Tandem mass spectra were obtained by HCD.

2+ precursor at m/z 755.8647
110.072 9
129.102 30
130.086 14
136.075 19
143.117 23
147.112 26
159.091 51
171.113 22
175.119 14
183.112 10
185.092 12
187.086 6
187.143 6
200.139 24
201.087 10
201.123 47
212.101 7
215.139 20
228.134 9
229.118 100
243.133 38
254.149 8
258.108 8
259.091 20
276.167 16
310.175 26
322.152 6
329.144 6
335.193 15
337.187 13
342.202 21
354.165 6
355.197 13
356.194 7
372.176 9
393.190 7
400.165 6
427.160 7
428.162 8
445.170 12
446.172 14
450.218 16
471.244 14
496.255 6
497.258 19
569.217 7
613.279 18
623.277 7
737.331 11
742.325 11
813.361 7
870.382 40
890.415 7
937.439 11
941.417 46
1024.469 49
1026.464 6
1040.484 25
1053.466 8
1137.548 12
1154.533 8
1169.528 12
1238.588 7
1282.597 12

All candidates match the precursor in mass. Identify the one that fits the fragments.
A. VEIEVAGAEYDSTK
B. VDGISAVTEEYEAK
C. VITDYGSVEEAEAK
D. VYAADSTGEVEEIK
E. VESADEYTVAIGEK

Answer: A
b and y ion matches: 13 for A, 1 for B, 1 for C, 2 for D and 3 for E.

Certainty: 99%
Peak labels:
| m/z | ion |
|---|---|
| 129.102 | y1-H2O+ |
| 130.086 | y1-NH3+ |
| 136.075 | imm Y |
| 143.117 | VA-CO internal |
| 147.112 | y1+ |
| 171.113 | VA internal |
| 201.087 | AE internal |
| 201.123 | a2+ |
| 215.139 | EI-CO internal |
| 228.134 | VAG internal |
| 229.118 | b2+ |
| 243.133 | EI internal |
| 258.108 | GAE internal |
| 329.144 | AGAE internal |
| 335.193 | y3+ |
| 342.202 | b3+ |
| 354.165 | EIE-H2O internal |
| 372.176 | EIE internal |
| 450.218 | y4+ |
| 471.244 | b4+ |
| 613.279 | y5+ |
| 742.325 | y6+ |
| 813.361 | y7+ |
| 870.382 | y8+ |
| 941.417 | y9+ |
| 1040.484 | y10+ |
| 1169.528 | y11+ |